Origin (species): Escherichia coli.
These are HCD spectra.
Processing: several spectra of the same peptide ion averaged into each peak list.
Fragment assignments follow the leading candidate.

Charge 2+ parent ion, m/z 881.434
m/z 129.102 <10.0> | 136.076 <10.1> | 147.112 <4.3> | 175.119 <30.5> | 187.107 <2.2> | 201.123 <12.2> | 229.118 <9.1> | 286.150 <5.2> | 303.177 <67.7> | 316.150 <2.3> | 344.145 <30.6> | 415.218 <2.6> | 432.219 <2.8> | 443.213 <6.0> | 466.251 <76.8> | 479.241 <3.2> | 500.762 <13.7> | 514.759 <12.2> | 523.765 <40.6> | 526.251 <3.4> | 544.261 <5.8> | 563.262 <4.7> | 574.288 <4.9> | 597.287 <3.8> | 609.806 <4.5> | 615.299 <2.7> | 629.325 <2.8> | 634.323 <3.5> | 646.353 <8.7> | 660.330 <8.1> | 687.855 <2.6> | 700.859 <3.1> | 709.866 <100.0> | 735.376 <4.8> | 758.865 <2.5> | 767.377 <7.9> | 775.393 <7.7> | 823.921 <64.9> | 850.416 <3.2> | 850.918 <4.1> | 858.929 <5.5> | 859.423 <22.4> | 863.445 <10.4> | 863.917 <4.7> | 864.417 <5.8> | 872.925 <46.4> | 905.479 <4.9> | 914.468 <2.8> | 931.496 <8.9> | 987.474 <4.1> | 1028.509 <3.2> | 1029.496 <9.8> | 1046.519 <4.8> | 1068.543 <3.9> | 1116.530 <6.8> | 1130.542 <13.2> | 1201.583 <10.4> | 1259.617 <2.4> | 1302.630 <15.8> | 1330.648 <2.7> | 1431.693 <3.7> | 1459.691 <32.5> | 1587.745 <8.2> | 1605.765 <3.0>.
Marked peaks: y1 175.119, y2 303.177, y3 432.219, y5 646.353, y6 775.393, y7 931.496, y7++ 466.251, y8 1046.519, y8++ 523.765, y9++ 574.288, y10++ 609.806, y11++ 660.330, y12++ 709.866, y13++ 767.377, y14++ 823.921, b2 229.118, b3 344.145, b4 443.213, b5 544.261, b6 615.299, b9 987.474, b12 1330.648, b13 1459.691, b14 1587.745, y2-NH3 286.150, y5-NH3 629.325, y7-NH3 914.468, y8-H2O 1028.509, y8-NH3 1029.496, y8-H2O++ 514.759, y9-NH3 1130.542, y10-NH3 1201.583, y11-NH3 1302.630, y12-H2O++ 700.859, y13-NH3++ 758.865, b5-H2O 526.251, b6-H2O 597.287, a2 201.123, a3 316.150, a4 415.218, a13 1431.693, precursor-NH3++ 872.925
Sequences that fit: {"DLDVTATN(+0.98)RETLEQR": 0.99}
Chemical formula: C71H120N22O30
Intensity explained: 84%
From protein: Carbonic anhydrase 2 (can, P61517)
Taxon: Escherichia coli
Order not shown by the fragments: T11-L12